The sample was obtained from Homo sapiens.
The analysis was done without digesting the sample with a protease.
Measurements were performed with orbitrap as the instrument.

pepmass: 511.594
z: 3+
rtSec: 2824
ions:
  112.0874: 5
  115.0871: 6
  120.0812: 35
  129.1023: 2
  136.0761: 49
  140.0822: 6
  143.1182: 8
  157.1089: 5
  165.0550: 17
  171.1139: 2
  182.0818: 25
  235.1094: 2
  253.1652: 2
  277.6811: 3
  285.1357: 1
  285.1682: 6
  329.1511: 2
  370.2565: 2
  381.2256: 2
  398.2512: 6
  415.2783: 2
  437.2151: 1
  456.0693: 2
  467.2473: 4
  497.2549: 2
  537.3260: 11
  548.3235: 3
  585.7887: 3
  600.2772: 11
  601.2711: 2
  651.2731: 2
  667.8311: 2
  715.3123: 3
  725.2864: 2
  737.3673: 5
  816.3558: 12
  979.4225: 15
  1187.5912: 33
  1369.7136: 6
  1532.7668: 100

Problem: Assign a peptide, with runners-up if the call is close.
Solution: RQLRYTDRDFY, firm

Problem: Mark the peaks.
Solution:
ion	m/z
imm(R-NH3)	112.0874
imm(F)	120.0812
imm(Y)	136.0761
y_1	182.0818
b_4++	277.6811
b_2	285.1682
y_2	329.1511
a_3	370.2565
b_3-NH3	381.2256
b_3	398.2512
b_7++	467.2473
b_4-NH3	537.3260
y_4	600.2772
b_10-NH3++	667.8311
y_5	715.3123
y_6	816.3558
y_7	979.4225
b_9-NH3	1187.5912
prec	1532.7668

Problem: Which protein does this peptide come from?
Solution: Mitochondrial ribosome and complex I assembly factor AltMIEF1 (MIEF1, L0R8F8), residues 21 to 31.

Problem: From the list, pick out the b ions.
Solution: b2, b3, b4 and b7.

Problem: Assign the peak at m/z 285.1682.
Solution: m/z 285.1682 is due to b_2, that is, the first 2 residues (RQ), charge 1+.

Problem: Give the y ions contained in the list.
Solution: y1, y2, y4, y5, y6 and y7.